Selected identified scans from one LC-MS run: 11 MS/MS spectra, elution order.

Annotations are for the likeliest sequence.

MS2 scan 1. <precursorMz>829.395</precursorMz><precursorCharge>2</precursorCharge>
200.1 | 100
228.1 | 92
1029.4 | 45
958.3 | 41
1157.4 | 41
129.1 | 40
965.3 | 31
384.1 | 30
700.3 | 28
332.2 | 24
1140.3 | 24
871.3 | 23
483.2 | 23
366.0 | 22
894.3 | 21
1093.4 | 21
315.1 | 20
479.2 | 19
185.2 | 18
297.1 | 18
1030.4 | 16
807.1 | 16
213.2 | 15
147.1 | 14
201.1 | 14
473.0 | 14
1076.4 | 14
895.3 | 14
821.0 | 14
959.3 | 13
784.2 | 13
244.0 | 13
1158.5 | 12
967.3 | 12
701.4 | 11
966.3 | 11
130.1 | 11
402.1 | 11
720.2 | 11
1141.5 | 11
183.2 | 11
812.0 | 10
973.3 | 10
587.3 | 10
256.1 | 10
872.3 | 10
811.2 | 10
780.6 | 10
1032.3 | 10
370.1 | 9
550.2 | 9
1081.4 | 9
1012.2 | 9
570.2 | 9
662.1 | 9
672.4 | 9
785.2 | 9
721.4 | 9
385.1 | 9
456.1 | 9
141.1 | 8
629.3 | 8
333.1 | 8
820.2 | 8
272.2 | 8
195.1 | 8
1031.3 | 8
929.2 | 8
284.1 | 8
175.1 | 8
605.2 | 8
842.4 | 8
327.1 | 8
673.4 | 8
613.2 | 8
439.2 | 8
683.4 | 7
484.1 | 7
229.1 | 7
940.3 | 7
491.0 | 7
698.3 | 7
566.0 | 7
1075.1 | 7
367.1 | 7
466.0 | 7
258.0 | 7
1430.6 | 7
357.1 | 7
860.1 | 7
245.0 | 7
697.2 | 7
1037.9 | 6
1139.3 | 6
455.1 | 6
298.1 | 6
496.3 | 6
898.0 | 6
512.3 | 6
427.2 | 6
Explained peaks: 147.1 is y1 +K, 332.2 is y3 +GQ, 479.2 is y4 +F, 550.2 is y5 +A, 697.2 is y6 +M[Oxidation], 784.2 is y7 +S, 871.3 is y8 +S, 958.3 is y9 +S, 1029.4 is y10 +A, 1157.4 is y11 +Q, 1430.6 is y14 +SSV, 228.1 is b2 +NI, 315.1 is b3 +S, 402.1 is b4 +S, 629.3 is b6 +VQ, 700.3 is b7 +A, 129.1 is y1-H2O, 258.0 is y2-NH3, 427.2 is y8-H2O++, 940.3 is y9-H2O, 297.1 is b3-H2O, 384.1 is b4-H2O, 483.2 is b5-H2O, 683.4 is b7-NH3, 200.1 is a2, 672.4 is y13++ or a7, 820.2 is p-H2O++, 701.4 is b7 isotope, 872.3 is y8 isotope, 959.3 is y9 isotope, 1030.4 is y10 isotope, 1158.5 is y11 isotope
Best match: NISSVQASSSM[Oxidation]AFGQK
Certainty: 99%
Competing matches: none close
Cleavages seen: 13 of 15 | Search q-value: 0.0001

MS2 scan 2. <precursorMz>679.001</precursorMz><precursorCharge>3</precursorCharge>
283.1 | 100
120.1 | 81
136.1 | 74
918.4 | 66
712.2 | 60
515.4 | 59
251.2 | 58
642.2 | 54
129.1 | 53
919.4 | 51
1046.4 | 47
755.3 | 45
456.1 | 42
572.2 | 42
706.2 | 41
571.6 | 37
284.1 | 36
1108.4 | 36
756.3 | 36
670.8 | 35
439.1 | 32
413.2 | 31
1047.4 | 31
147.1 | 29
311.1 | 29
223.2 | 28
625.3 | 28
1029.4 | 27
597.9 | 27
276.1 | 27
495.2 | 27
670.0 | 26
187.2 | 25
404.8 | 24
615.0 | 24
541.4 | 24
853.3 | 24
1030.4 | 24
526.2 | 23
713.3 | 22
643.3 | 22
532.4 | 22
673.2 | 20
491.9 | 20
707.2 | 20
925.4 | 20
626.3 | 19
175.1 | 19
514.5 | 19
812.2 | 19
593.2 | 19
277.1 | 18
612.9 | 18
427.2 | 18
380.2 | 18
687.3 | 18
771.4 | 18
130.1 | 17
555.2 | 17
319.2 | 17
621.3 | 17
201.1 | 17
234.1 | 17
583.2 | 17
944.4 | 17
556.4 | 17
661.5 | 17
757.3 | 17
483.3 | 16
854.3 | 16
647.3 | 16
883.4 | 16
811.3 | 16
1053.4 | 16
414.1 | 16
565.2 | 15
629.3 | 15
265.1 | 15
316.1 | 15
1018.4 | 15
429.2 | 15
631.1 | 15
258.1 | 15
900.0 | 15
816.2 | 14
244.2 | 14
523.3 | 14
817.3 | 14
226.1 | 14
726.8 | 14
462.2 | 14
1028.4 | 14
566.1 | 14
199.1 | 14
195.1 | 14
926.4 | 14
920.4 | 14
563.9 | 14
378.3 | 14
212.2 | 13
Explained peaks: 147.1 is y1 +K, 276.1 is y2 +E, 413.2 is y3 +H, 526.2 is y4 +L, 625.3 is y5 +V, 712.2 is y6 +S, 925.4 is y8 +NV, 771.4 is y13++, 251.2 is b2 +LH, 380.2 is b3 +E, 495.2 is b4 +D, 853.3 is b7 +PNF, 427.2 is b7++, 491.9 is b8++ +E, 612.9 is b10++ +QN, 755.3 is b13++ +VSV, 129.1 is y1-H2O, 258.1 is y2-H2O, 223.2 is a2, 706.2 is b6 or b12++, 673.2 is p-H2O+++, 120.1 is Imm-F, 713.3 is y6 isotope, 854.3 is b7 isotope, 926.4 is y8 isotope
Best match: LHEDPNFEQNVSVLHEK
Certainty: 99%
Competing matches: none close
Cleavages seen: 13 of 16 | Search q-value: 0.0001

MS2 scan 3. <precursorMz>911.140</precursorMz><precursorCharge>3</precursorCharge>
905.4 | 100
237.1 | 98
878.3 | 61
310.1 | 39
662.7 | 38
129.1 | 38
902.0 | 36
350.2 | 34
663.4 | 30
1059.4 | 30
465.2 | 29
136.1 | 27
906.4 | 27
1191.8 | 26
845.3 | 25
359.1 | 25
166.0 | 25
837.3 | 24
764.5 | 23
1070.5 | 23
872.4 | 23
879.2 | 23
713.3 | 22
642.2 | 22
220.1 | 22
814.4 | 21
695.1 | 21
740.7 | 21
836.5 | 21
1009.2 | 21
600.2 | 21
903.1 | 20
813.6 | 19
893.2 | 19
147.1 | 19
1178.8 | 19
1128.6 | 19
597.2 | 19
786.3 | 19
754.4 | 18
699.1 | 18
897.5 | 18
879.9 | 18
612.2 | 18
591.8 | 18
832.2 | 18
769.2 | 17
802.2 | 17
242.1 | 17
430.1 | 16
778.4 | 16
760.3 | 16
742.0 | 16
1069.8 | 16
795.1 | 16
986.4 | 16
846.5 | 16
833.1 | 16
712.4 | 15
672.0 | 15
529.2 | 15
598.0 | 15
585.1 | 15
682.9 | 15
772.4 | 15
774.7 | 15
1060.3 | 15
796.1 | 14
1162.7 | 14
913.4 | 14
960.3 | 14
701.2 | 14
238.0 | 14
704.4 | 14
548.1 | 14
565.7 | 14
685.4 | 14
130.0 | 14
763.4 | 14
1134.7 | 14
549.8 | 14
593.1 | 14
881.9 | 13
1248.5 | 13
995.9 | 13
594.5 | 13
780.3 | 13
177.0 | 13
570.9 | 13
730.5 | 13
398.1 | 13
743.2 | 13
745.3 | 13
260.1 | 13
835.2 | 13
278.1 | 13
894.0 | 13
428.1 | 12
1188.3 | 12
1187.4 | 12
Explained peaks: 147.1 is y1 +K, 310.1 is y2 +Y, 597.2 is y5 +TSV, 662.7 is y11++, 1070.5 is y18++, 1191.8 is y20++ +DK, 878.3 is y22+++ +HL, 237.1 is b2 +VH, 350.2 is b3 +L, 465.2 is b4 +D, 704.4 is b12++, 129.1 is y1-H2O, 905.4 is p-H2O+++, 136.1 is Imm-Y
Best match: VHLDKNQQTTIEHKVDTFTSVYK
Certainty: 99%
Competing matches: none close
Cleavages seen: 9 of 22 | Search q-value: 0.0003

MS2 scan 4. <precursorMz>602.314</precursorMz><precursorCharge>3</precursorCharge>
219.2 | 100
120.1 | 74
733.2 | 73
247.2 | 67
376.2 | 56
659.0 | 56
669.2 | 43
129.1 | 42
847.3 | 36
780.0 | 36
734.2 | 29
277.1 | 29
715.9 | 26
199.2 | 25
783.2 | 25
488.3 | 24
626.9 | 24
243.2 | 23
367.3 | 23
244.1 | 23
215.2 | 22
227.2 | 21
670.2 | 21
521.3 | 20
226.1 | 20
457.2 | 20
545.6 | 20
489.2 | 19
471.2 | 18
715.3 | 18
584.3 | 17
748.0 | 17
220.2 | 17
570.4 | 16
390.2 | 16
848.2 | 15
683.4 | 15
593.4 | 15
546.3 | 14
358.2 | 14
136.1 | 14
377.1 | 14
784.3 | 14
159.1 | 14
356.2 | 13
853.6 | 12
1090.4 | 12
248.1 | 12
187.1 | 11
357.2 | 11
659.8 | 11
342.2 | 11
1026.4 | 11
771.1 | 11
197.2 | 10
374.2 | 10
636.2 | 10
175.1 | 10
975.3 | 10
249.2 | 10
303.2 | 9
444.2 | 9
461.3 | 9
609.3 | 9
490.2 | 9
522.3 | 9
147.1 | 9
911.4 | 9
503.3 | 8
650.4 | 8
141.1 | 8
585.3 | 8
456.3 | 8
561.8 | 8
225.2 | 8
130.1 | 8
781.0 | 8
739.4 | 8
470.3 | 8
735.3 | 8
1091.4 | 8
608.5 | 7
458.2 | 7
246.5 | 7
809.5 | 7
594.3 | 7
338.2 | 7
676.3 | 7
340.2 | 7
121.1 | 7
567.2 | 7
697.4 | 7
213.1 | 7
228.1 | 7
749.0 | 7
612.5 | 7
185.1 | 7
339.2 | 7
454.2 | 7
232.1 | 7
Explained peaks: 175.1 is y1 +R, 232.1 is y2 +G, 303.2 is y3 +A, 374.2 is y4 +A, 521.3 is y5 +M[Oxidation], 636.2 is y6 +D, 733.2 is y7 +P, 367.3 is y7++, 847.3 is y8 +N, 975.3 is y9 +K, 488.3 is y9++, 1090.4 is y10 +D, 545.6 is y10++, 659.0 is y12++ +IL, 780.0 is y14++ +EI, 853.6 is y15++ +F, 247.2 is b2 +VF, 376.2 is b3 +E, 356.2 is y4-H2O, 503.3 is y5-H2O, 584.3 is b5-H2O, 697.4 is b6-H2O, 219.2 is a2, 120.1 is Imm-F, 377.1 is b3 isotope, 522.3 is y5 isotope, 734.2 is y7 isotope, 848.2 is y8 isotope, 1091.4 is y10 isotope
Best match: VFEIILDKNPDM[Oxidation]AAGR
Certainty: 99%
Competing matches: none close
Cleavages seen: 14 of 15 | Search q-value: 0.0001

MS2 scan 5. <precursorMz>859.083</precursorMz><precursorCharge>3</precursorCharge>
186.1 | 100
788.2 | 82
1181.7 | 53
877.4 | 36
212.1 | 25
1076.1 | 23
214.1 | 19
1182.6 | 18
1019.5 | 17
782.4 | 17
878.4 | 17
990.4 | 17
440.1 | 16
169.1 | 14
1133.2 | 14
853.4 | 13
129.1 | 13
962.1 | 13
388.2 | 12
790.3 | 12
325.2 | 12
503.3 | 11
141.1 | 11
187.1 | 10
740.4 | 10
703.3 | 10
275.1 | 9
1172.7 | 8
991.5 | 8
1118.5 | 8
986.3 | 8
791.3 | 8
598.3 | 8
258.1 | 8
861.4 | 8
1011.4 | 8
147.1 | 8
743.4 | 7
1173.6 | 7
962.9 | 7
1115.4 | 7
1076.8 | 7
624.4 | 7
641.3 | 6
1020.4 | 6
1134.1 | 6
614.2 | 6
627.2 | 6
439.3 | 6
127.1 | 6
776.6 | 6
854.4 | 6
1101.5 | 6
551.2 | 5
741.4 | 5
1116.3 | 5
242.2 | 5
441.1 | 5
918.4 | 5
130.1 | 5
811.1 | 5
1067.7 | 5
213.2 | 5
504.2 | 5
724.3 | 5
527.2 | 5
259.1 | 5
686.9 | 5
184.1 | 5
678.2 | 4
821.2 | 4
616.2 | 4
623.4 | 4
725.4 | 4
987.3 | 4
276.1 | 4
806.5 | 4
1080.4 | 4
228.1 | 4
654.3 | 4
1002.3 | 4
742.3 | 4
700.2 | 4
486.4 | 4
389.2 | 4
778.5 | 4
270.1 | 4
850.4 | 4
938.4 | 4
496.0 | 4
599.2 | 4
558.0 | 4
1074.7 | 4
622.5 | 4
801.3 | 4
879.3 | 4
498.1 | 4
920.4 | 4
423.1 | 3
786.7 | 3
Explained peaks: 147.1 is y1 +K, 275.1 is y2 +K, 388.2 is y3 +L, 503.3 is y4 +D, 703.3 is y6 +SI, 790.3 is y7 +S, 877.4 is y8 +S, 990.4 is y9 +L, 1118.5 is y10 +Q, 624.4 is y11++ +E, 861.4 is y15++, 962.1 is y17++ +SN, 1019.5 is y18++ +D, 1076.1 is y19++ +L, 1133.2 is y20++ +N, 1181.7 is y21++ +P, 788.2 is y21+++, 214.1 is b2 +NV, 740.4 is b7, 129.1 is y1-H2O, 598.3 is y5-H2O, 1172.7 is y21-H2O++, 186.1 is a2, 853.4 is p-H2O+++, 389.2 is y3 isotope, 504.2 is y4 isotope, 599.2 is y5-H2O isotope, 741.4 is b7 isotope, 791.3 is y7 isotope, 878.4 is y8 isotope, 991.5 is y9 isotope
Best match: NVPNLDSNTDEEEQLSSSIDLKK
Certainty: 99%
Competing matches: none close
Cleavages seen: 17 of 22 | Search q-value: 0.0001

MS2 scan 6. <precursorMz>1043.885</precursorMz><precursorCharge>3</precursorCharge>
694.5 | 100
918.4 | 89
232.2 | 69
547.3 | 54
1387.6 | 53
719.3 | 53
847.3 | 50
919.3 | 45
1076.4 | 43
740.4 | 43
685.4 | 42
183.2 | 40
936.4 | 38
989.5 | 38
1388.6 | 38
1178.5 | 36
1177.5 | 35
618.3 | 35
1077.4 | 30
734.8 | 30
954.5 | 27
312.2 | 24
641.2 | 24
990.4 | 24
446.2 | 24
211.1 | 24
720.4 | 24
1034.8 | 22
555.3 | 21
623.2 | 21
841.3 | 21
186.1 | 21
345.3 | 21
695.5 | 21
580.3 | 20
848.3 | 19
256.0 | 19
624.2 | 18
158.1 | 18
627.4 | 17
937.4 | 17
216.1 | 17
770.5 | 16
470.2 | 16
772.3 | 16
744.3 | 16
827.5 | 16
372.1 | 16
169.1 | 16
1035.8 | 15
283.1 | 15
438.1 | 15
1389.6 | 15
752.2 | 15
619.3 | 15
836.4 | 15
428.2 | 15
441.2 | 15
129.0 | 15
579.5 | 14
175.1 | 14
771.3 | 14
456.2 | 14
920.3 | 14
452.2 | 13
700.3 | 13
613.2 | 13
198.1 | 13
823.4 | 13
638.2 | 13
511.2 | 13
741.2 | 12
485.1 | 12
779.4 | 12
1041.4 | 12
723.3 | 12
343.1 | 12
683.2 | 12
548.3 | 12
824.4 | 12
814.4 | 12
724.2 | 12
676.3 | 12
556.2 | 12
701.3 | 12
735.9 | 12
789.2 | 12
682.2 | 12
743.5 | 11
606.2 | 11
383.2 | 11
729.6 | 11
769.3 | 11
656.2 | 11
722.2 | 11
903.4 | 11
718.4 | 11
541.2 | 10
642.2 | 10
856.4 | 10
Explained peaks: 175.1 is y1 +R, 232.2 is y2 +G, 345.3 is y3 +I, 446.2 is y4 +T, 547.3 is y5 +T, 618.3 is y6 +A, 719.3 is y7 +T, 847.3 is y8 +Q, 918.4 is y9 +A, 989.5 is y10 +A, 1076.4 is y11 +S, 1177.5 is y12 +T, 1387.6 is y14 +PI, 694.5 is y14++, 186.1 is b2 +NA, 283.1 is b3 +P, 441.2 is b5 +AS, 641.2 is b7 +SI, 740.4 is b8 +V, 841.3 is b9 +T, 954.5 is b10 +L, 1041.4 is b11 +S, 836.4 is b17++, 428.2 is y4-H2O, 623.2 is b7-H2O, 723.3 is b8-NH3, 823.4 is b9-H2O, 936.4 is b10-H2O, 827.5 is b17-H2O++, 613.2 is a7, 158.1 is a2 or y1-NH3, 548.3 is y5 isotope, 619.3 is y6 isotope, 642.2 is b7 isotope, 720.4 is y7 isotope, 741.2 is b8 isotope, 848.3 is y8 isotope, 919.3 is y9 isotope, 990.4 is y10 isotope, 1077.4 is y11 isotope, 1388.6 is y14 isotope
Best match: NAPASSIVTLSSNTINTAPITSAAQTATTIGR
Certainty: 99%
Competing matches: none close
Cleavages seen: 22 of 31 | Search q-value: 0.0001

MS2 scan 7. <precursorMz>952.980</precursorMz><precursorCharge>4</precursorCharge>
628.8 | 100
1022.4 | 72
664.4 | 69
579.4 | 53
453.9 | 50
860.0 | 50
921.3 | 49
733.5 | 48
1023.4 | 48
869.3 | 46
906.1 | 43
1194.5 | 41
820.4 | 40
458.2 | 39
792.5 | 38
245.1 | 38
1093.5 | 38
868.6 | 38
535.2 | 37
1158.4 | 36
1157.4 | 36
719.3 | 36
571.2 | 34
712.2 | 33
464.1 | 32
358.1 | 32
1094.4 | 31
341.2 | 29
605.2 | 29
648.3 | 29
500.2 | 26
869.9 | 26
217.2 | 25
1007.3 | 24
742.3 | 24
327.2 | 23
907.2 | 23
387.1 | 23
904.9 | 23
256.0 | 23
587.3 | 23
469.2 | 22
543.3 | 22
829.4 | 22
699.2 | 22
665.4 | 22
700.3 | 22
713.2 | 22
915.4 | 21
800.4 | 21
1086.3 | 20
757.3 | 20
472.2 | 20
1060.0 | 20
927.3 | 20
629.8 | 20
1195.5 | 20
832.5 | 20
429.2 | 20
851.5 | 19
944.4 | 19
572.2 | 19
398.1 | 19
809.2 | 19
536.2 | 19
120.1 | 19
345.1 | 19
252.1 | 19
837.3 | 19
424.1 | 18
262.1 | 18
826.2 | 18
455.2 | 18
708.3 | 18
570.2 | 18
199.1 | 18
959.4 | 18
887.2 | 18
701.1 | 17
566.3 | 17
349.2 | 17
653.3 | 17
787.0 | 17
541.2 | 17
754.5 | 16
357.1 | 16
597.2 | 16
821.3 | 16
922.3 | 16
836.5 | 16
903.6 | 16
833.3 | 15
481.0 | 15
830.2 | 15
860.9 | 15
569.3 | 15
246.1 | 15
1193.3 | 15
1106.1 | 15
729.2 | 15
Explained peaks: 349.2 is y3 +TTK, 464.1 is y4 +D, 535.2 is y5 +A, 648.3 is y6 +L, 719.3 is y7 +A, 820.4 is y8 +T, 921.3 is y9 +T, 1022.4 is y10 +T, 1093.5 is y11 +A, 1194.5 is y12 +T, 245.1 is b2 +IM, 358.1 is b3 +L, 429.2 is b4 +A, 500.2 is b5 +A, 571.2 is b6 +A, 829.4 is b8 +EE, 1157.4 is b11 +EQA, 472.2 is a5, 821.3 is y8 isotope, 922.3 is y9 isotope, 1023.4 is y10 isotope, 1094.4 is y11 isotope, 1195.5 is y12 isotope
Best match: IMLAAAEEEQAVASSVATTAGAPTAATTTATTTALADTTK
Certainty: 99%
Competing matches: none close
Cleavages seen: 17 of 39 | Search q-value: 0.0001

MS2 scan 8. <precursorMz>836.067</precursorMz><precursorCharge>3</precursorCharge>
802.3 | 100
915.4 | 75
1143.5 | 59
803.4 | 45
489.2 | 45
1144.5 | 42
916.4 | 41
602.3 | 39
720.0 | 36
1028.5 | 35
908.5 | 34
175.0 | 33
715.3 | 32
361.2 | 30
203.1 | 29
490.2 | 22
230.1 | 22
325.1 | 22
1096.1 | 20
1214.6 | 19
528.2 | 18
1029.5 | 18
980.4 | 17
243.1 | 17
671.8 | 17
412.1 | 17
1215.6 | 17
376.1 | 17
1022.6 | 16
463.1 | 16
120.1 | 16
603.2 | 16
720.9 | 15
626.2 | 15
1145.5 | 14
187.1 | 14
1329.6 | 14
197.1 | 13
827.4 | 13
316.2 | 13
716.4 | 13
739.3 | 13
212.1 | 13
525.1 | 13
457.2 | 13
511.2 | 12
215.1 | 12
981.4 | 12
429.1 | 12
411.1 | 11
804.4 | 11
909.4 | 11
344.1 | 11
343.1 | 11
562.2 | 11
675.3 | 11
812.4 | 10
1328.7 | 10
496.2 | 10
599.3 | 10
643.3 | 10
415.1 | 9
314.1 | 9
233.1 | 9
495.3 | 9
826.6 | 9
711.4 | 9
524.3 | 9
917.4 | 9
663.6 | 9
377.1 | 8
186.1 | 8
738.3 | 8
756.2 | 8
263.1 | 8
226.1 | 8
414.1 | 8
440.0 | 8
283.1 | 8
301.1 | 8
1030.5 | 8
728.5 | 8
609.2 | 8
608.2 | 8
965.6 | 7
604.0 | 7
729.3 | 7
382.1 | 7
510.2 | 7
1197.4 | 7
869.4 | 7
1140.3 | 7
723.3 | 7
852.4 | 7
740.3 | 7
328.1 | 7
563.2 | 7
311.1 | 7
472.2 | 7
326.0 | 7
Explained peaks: 175.0 is y1 +R, 376.1 is y3 +SN, 562.2 is y5 +VS, 675.3 is y6 +L, 980.4 is y9 +PAH, 1140.3 is y10 +C[Carbamidomethyl], 1197.4 is y11 +G, 599.3 is y11++, 720.0 is y13++ +IE, 908.5 is y16++ +FND, 1096.1 is y19++ +FDI, 203.1 is b2 +MA, 316.2 is b3 +I, 1143.5 is y20-H2O++, 463.1 is y4 or b4, 812.4 is y7 or b14++, 1022.6 is y18++ or b18++, 120.1 is Imm-F, 981.4 is y9 isotope
Best match: MAIFDIFNDIEGC[Carbamidomethyl]PAHLVSSNR
Certainty: 99%
Competing matches: none close
Cleavages seen: 11 of 21 | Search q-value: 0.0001

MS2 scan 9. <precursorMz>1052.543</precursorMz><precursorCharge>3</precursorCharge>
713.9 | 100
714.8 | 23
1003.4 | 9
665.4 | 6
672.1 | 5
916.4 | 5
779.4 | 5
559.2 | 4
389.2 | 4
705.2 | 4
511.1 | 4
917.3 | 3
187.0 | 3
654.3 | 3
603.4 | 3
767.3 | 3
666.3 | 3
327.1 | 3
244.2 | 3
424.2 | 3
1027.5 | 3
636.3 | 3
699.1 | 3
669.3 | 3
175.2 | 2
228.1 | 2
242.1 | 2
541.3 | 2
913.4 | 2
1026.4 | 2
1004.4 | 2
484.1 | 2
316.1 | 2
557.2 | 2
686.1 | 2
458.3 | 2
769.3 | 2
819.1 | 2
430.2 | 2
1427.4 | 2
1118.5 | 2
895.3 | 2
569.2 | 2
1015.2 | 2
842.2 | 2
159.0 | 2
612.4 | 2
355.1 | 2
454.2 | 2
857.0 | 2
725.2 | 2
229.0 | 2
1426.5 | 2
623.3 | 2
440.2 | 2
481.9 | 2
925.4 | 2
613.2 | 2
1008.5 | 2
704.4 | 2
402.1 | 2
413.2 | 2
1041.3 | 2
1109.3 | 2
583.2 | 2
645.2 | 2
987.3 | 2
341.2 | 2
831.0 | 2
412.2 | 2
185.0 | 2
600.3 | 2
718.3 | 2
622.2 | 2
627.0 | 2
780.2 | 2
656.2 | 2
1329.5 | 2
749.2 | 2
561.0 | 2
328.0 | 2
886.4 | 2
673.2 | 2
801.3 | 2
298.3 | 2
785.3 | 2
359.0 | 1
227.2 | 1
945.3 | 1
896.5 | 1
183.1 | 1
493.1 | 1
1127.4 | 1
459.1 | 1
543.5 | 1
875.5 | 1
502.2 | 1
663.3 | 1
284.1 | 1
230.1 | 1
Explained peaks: 175.2 is y1 +R, 389.2 is y3 +TL, 603.4 is y5 +TI, 916.4 is y8 +PSE, 1003.4 is y9 +S, 1118.5 is y10 +D, 665.4 is y12++ +PN, 713.9 is y13++ +P, 779.4 is y14++ +M, 1015.2 is y19++, 430.2 is b5, 559.2 is b6 +E, 672.1 is b7 +I, 913.4 is b9 +LQ, 1026.4 is b10 +L, 228.1 is b3-H2O, 541.3 is b6-H2O, 654.3 is b7-H2O, 673.2 is b7 isotope, 917.3 is y8 isotope, 1004.4 is y9 isotope
Best match: GSTIAEILQLTGVSVEMPPNDSPSETITLR
Certainty: 99%
Competing matches: none close
Cleavages seen: 15 of 29 | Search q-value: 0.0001

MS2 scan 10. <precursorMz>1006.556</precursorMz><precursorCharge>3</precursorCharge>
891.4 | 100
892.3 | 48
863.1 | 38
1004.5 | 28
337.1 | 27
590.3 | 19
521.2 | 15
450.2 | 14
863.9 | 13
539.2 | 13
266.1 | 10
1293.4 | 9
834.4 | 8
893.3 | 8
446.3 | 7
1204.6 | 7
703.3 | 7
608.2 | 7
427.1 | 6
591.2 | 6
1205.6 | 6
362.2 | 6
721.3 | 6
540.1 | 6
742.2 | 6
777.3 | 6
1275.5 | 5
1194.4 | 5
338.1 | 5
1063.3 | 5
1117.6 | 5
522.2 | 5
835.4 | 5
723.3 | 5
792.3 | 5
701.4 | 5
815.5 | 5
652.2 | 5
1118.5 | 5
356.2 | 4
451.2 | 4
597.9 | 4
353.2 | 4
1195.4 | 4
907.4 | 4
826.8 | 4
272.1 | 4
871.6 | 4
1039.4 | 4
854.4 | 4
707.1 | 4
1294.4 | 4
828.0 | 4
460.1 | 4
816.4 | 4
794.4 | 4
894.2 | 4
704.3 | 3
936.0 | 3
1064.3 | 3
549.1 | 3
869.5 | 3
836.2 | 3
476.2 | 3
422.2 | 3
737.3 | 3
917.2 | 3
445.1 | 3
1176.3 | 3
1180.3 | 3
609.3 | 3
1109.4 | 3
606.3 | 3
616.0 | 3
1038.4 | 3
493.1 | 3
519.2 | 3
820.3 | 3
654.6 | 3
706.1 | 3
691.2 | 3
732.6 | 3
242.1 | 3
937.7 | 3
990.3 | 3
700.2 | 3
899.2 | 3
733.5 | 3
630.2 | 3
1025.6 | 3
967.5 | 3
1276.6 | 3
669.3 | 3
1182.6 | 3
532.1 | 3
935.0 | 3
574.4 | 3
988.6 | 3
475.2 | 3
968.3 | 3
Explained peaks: 539.2 is y5, 723.3 is y7 +AL, 794.4 is y8 +A, 891.4 is y9 +P, 1004.5 is y10 +L, 1117.6 is y11 +I, 1204.6 is y12 +S, 863.1 is y18++, 460.1 is b5, 1063.3 is b12, 1194.4 is b13 +M, 1293.4 is b14 +V, 521.2 is y5-H2O, 540.1 is y5 isotope, 892.3 is y9 isotope, 1064.3 is b12 isotope, 1195.4 is b13 isotope, 1205.6 is y12 isotope, 1294.4 is b14 isotope
Best match: AVAAM[Oxidation]TSSSLAGMVPPAALASILPAALPVAPR
Certainty: 98%
Competing matches: none close
Cleavages seen: 11 of 31 | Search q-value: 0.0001

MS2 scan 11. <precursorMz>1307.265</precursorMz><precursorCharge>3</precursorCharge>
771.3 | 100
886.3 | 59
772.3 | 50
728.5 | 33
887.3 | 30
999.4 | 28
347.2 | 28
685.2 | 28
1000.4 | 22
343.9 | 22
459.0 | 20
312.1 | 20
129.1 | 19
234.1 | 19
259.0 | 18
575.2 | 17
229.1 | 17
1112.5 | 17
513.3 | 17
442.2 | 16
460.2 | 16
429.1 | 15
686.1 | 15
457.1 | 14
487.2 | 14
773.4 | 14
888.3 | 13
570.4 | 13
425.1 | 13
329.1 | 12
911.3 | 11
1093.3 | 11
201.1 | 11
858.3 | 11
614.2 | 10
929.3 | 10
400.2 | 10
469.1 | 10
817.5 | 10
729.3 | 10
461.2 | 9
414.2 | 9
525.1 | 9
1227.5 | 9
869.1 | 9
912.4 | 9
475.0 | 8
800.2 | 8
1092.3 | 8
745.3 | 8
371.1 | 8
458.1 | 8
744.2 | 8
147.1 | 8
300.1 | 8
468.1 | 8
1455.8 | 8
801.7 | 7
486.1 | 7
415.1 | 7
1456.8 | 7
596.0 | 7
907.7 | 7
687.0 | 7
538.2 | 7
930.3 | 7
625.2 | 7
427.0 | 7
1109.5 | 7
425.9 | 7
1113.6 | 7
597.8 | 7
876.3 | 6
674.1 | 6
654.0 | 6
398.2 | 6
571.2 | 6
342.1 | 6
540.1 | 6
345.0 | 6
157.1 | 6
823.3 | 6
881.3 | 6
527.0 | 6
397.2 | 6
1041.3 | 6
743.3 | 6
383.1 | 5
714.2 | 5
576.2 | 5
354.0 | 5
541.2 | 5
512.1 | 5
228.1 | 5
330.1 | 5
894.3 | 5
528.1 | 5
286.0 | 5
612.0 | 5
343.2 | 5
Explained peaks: 147.1 is y1 +K, 234.1 is y2 +S, 347.2 is y3 +L, 460.2 is y4 +I, 575.2 is y5 +D, 771.3 is y7 +PV, 886.3 is y8 +D, 999.4 is y9 +L, 1112.5 is y10 +L, 1227.5 is y11 +D, 728.5 is y13++ +PM, 300.1 is b3 +IAD, 371.1 is b4 +A, 513.3 is b6 +AA, 614.2 is b7 +T, 743.3 is b8 +E, 858.3 is b9 +D, 929.3 is b10 +A, 1092.3 is b11 +Y, 329.1 is y3-H2O, 911.3 is b10-H2O, 157.1 is a2, 442.2 is b5 or y4-H2O, 576.2 is y5 isotope, 772.3 is y7 isotope, 887.3 is y8 isotope, 912.4 is b10-H2O isotope, 930.3 is b10 isotope, 1000.4 is y9 isotope, 1113.6 is y10 isotope
Best match: IADAAATEDAYNEDDGEAGVEEIDPMDLLDPVDILSK
Certainty: 99%
Competing matches: none close
Cleavages seen: 19 of 36 | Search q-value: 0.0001

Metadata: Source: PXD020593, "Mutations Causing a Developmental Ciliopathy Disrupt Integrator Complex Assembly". Organisms in this study: Drosophila melanogaster and Homo sapiens. Experimental condition: strain: S2. Proteins were subjected to digestion with trypsin. Instrument used: Orbitrap Fusion. Fragment tolerance: 0.5 m/z.